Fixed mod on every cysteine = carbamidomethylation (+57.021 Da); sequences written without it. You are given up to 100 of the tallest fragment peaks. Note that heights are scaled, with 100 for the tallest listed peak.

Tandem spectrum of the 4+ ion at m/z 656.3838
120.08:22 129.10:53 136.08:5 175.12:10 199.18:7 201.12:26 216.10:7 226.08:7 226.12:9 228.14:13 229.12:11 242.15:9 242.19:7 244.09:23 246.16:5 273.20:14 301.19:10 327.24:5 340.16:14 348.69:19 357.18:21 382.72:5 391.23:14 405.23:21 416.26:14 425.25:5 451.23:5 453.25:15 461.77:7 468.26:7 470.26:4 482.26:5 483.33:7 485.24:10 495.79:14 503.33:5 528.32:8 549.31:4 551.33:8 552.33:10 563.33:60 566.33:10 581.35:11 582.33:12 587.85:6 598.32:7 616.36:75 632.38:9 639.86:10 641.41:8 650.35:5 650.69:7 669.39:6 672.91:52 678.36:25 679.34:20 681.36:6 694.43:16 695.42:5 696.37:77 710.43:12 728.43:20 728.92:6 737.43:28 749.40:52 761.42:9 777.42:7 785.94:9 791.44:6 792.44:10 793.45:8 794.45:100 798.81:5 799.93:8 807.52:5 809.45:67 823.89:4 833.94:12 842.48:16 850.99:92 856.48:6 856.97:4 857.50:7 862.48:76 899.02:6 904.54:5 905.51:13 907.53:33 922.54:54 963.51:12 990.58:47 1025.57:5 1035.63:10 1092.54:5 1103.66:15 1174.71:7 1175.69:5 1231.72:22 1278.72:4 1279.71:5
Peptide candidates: {"DLKPQNLLINELGAIKLADFGLAR": "secure, 99%"}
Modifications: none
Chemical formula: C119H200N32O34
Precursor mass error: +6.0 ppm
Bonds covered: 19 of 23
From protein: Cyclin-dependent kinase 3 (CDK3, Q00526)
Residues: 127-150
Organism: Homo sapiens
Order not fixed by the main ion series: D1-L2, K3-Q5, G21-L22
Marked peaks:
- imm(F), 120.08
- y_1, 175.12
- a_2, 201.12
- int. NE-CO, 216.10
- int. NE-H2O, 226.08
- int. PQ, 226.12
- int. NL, 228.14
- b_2, 229.12
- int. LGA, 242.15
- int. LK, 242.19
- int. NE, 244.09
- y_2, 246.16
- int. PQN, 340.16
- b_6++, 348.69
- int. INE, 357.18
- b_7++, 405.23
- y_4, 416.26
- int. PQNL, 453.25
- b_8++, 461.77
- y_9++, 495.79
- y_10++, 552.33
- y_5, 563.33
- b_10-H2O++, 566.33
- b_5, 582.33
- y_11++, 587.85
- y_12++, 616.36
- b_11++, 639.86
- y_13++, 672.91
- y_6, 678.36
- b_6-NH3, 679.34
- b_6, 696.37
- y_14-NH3++, 728.92
- y_14++, 737.43
- y_7, 749.40
- y_15-NH3++, 785.94
- b_7-H2O, 791.44
- y_15++, 794.45
- y_22+++, 798.81
- b_7, 809.45
- y_16-NH3++, 842.48
- y_16++, 850.99
- y_8, 862.48
- y_17-NH3++, 899.02
- b_8-NH3, 905.51
- y_17++, 907.53
- b_8, 922.54
- y_9, 990.58
- b_9, 1035.63
- y_10, 1103.66
- y_11, 1174.71
- y_12, 1231.72
- b_11, 1278.72

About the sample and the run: Sample organism: Homo sapiens. Peptides were generated by digestion with trypsin. The spectra were recorded with HCD fragmentation.